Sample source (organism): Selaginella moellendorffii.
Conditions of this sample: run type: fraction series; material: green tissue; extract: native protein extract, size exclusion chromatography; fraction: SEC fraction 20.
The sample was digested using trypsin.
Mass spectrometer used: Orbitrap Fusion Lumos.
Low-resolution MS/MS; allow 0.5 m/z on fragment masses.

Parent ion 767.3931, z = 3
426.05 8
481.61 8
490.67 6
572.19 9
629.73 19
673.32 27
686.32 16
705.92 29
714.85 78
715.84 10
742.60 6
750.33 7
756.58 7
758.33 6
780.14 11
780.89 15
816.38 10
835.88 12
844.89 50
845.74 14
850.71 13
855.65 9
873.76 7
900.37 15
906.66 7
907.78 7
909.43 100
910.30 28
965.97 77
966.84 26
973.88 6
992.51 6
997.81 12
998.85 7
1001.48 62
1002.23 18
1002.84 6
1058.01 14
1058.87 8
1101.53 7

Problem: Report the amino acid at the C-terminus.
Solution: Arginine, i.e. R.

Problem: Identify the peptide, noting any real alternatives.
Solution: VSIALEEMGLDYEPHTINIR - firm

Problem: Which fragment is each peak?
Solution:
850.71: y7
426.05: y7(2+)
629.73: y10(2+) +DYE
686.32: y11(2+) +L
714.85: y12(2+) +G
780.14: y13(2+) +M
844.89: y14(2+) +E
965.97: y16(2+) +LE
1001.48: y17(2+) +A
1058.01: y18(2+) +I
742.60: b7

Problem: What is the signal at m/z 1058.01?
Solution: The m/z 1058.01 peak is y18(2+), meaning the last 18 residues (IALEEMGLDYEPHTINIR), charge 2+.

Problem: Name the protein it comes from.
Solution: Glutathione S-transferase (SELMODRAFT_177724, D8S378), residues 16 to 35; number of other genes with the same peptide: 2.